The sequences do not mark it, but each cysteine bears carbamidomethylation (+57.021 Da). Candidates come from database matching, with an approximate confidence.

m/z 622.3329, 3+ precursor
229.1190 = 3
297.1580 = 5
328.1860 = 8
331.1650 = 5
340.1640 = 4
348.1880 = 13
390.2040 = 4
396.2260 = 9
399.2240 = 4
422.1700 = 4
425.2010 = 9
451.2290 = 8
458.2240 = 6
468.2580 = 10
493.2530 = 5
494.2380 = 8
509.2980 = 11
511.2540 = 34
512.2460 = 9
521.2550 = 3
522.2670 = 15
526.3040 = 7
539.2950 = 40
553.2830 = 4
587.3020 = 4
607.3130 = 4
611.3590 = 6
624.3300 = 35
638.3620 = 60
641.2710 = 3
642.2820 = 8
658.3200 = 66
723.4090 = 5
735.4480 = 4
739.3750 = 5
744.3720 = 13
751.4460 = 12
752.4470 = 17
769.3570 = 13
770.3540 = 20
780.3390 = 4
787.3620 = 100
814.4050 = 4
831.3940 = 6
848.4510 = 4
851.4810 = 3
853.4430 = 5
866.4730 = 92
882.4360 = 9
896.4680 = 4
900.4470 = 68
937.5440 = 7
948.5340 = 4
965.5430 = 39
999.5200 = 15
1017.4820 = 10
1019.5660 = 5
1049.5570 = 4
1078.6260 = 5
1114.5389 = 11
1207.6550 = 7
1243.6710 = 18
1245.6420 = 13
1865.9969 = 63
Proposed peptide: KNPQAVLDVLEFYNSK
Probability correct: 0.99
Other contenders: none found
Molecular formula: C85H133N21O26; Theoretical neutral mass: 1863.9731 Da; Protein: Serine/threonine-protein kinase PAK 1 (Pak1, O88643); Taxon: Mus musculus; Order not fixed by the main ion series: K1-Q4, N14-K16
Assigned peaks: 348.1880 -> y3 | 511.2540 -> y4 | 658.3200 -> y5 | 787.3620 -> y6 | 900.4470 -> y7 | 999.5200 -> y8 | 1114.5389 -> y9 | 468.2580 -> b4 | 539.2950 -> b5 | 638.3620 -> b6 | 751.4460 -> b7 | 866.4730 -> b8 | 965.5430 -> b9 | 1078.6260 -> b10 | 331.1650 -> y3-NH3 | 769.3570 -> y6-H2O | 882.4360 -> y7-H2O | 451.2290 -> b4-NH3 | 522.2670 -> b5-NH3 | 937.5440 -> a9 | 229.1190 -> internal LD | 297.1580 -> internal PQA | 328.1860 -> internal VLD | 340.1640 -> internal NPQ | 390.2040 -> internal LEF | 396.2260 -> internal PQAV | 399.2240 -> internal AVLD

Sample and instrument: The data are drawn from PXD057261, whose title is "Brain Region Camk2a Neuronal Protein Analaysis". The origin of the sample is Mus musculus. The sample: extract: BONCAT-labelled protein enrichment (DBCO beads). For digestion, trypsin was used. The mass spectrometer was timsTOF Pro.